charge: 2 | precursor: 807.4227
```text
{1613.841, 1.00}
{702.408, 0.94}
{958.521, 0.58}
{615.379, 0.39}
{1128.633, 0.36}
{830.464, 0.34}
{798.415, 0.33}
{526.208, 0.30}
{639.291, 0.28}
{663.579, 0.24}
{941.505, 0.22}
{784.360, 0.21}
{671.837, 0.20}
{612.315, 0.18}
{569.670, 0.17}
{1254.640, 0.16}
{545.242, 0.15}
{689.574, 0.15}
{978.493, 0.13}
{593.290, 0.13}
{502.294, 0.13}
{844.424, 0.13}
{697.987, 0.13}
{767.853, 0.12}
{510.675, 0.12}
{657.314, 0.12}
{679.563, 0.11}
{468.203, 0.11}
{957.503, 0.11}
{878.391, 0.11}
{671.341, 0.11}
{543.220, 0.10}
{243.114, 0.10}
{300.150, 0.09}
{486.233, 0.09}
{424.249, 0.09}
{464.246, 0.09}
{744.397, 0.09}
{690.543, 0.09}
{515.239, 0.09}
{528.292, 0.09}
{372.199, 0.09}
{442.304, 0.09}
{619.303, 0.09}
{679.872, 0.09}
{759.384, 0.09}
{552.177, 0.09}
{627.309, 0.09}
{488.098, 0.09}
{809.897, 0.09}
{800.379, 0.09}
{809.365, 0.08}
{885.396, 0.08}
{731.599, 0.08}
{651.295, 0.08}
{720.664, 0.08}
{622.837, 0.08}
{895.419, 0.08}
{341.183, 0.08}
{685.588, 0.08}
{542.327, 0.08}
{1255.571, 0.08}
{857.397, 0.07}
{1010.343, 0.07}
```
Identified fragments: 502.294 -> y4, 615.379 -> y5 +L, 702.408 -> y6 +S, 830.464 -> y7 +Q, 958.521 -> y8 +Q, 1128.633 -> y10 +GI, 941.505 -> y8-NH3, 468.203 -> b4-H2O, 526.208 -> b5-NH3, 639.291 -> b6-NH3, 895.419 -> b8-NH3, 798.415 -> parent-H2O 2+, 1613.841 -> parent
Ranked matches:
- QELDGIQQSLQNIK (90%)
Calculated mass: 1612.8420 Da; Intensity explained: 48%; Bonds covered: 6 of 13; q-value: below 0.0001; Protein: Golgin A3 (GOLGA3, A0AAA9SFD3); Residues: 1305-1318; Protein's organism: Bos taurus; Order not fixed by the main ion series: Q1-D4, G5-I6, Q11-K14

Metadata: Derived from Bos taurus. Experimental condition: strain: Holstein (donor dams); material: pooled embryos; setting: developed in vivo; time: blastocyst. Protein digestion was performed with trypsin. Which instrument? timsTOF Pro.